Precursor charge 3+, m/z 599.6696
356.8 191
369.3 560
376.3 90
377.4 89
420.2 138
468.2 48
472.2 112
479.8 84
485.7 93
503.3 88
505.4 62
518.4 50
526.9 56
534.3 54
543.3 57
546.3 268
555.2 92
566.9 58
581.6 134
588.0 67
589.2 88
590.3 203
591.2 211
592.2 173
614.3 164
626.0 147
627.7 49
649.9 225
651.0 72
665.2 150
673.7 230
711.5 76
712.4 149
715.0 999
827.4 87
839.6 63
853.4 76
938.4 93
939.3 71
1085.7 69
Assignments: 369.3 y3 +PPR | 468.2 y4 +V | 712.4 y6 +PF | 827.4 y7 +D | 479.8 y8 2+ +M | 614.3 b4 | 711.5 b5 +P | 839.6 b7 +GA | 420.2 b7 2+ | 485.7 b8 2+ +M | 1085.7 b9 +D | 543.3 b9 2+ | 665.2 b11 2+ +PF | 715.0 b12 2+ +V | 534.3 b9-H2O 2+
Best match: (+229.16)-AVTLPGAMDPFVPPR [almost certain, 99%]
Modifications: a TMT 6/10/11-plex tag on the N-terminus
Theoretical neutral mass: 1795.9858 Da
Intensity explained: 48%
Bonds covered: 7 of 14
From protein: Uncharacterized protein (PAPYR_5488, A0ABQ8UJX8)
Location: 103-117
Species: Paratrimastix pyriformis
Precursor neutral mass: 1795.987 Da

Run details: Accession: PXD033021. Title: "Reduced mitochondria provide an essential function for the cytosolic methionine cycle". Material from Paratrimastix pyriformis was analysed. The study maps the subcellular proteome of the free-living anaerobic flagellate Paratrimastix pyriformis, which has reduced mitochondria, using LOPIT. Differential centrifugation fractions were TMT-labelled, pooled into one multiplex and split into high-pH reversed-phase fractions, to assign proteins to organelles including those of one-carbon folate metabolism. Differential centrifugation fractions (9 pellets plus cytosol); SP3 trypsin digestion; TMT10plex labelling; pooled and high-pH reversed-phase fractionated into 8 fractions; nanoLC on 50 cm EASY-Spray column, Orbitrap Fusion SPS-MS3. The sample: material: cells; tmt channels: differential centrifugation subcellular fractions (LOPIT). Digestion was done with trypsin. Tandem mass spectra were obtained on Orbitrap Fusion by means of CID fragmentation. Low-resolution MS/MS; allow 0.5 m/z on fragment masses.